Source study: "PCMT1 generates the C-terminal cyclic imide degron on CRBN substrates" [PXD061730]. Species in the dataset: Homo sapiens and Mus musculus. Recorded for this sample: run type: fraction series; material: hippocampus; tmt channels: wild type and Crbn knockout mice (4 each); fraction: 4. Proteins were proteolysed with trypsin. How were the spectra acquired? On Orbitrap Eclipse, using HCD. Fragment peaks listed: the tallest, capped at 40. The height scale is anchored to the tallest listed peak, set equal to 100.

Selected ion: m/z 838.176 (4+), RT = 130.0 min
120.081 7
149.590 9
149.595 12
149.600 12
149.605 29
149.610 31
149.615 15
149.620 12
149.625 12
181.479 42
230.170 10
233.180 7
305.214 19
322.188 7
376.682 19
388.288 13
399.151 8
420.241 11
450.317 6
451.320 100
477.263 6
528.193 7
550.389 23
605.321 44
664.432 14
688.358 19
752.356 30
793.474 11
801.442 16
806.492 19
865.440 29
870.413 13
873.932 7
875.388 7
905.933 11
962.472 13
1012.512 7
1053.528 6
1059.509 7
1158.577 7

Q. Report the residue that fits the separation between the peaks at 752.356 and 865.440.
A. The difference is 113.084, which corresponds to leucine or isoleucine (L/I), residue mass 113.084.

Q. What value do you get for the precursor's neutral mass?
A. The expression (m/z − 1.00728) × 4 evaluates to 3348.675 Da.

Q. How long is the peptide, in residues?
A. Residue count: 25.

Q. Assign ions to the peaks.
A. 451.320 y1 +K(tmtpro) | 550.389 y2 +V | 664.432 y3 +N | 793.474 y4 +E | 420.241 b1 +(tmtpro)-D | 477.263 b2 +G | 605.321 b3 +Q | 752.356 b4 +M(ox) | 865.440 b5 +L | 870.413 b13^2+ | 905.933 b14^2+ +A | 962.472 b15^2+ +L | 688.358 b4-64 | 801.442 b5-64 | 1053.528 b17-18^2+ | 322.188 internal-LHA | 399.151 internal-PGED | 528.193 internal-PGEDE | 305.214 cleaved tag

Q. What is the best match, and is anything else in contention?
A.
* (tmtpro)-DGQM(ox)LPGEDEPLHALVTANTM(ox)ENVK(tmtpro) (prob. 99%)

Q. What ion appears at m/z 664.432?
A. Peak at m/z 664.432, assigned y3: the last 3 residues (NVK), charge 1+.

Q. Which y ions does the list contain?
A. y1, y2, y3 and y4.

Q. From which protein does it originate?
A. Splicing factor 1 (SF1, Q15637, Homo sapiens), residues 192 to 216 (not unique: other genes encoding it, 1).